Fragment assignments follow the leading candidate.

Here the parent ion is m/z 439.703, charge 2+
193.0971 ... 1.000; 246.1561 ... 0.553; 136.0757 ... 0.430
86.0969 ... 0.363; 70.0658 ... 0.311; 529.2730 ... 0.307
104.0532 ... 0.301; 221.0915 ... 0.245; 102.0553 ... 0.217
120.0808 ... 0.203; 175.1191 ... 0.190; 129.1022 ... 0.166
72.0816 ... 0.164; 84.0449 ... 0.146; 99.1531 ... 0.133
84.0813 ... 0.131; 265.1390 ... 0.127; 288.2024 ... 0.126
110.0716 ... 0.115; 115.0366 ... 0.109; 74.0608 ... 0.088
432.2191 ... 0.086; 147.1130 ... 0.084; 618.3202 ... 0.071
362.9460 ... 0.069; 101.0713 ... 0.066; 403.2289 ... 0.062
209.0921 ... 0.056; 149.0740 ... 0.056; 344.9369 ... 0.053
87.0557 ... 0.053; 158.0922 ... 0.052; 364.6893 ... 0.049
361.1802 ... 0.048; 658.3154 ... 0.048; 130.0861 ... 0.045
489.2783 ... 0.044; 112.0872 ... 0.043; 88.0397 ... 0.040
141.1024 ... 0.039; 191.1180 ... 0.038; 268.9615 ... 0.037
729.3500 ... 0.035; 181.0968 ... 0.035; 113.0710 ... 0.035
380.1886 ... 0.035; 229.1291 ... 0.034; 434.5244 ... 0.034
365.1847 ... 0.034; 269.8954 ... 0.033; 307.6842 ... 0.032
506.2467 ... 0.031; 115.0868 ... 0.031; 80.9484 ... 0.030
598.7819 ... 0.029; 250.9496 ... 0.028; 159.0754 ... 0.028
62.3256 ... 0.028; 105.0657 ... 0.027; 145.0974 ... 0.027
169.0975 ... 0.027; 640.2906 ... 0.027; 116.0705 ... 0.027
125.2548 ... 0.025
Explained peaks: 193.0971 [a(2)], 246.1561 [y(2)], 136.0757 [Imm-Y], 70.0658 [Imm-P], 529.2730 [y(5)], 221.0915 [b(2)], 102.0553 [Imm-E], 175.1191 [y(1)], 84.0449 [Imm-E-H2O], 265.1390 [y(5)^2], 432.2191 [y(4)], 158.0922 [y(1)-NH3], 361.1802 [y(3)], 658.3154 [y(6)], 112.0872 [Imm-R-NH3], 88.0397 [Imm-D], 141.1024 [int(PA-CO)], 229.1291 [y(2)-NH3], 169.0975 [int(PA)]
Candidate: GYEPADAR
Certainty: very high
Runners-up: none in contention
Modified residues: none | Elemental formula: C37H55N11O14 | Theoretical neutral mass: 877.3930 Da | Matched intensity: 55% | Bond coverage: 6 of 7 | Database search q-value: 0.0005 | Order not shown by the fragments: G1-Y2

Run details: The peptides result from digestion with trypsin. Fragmentation = HCD.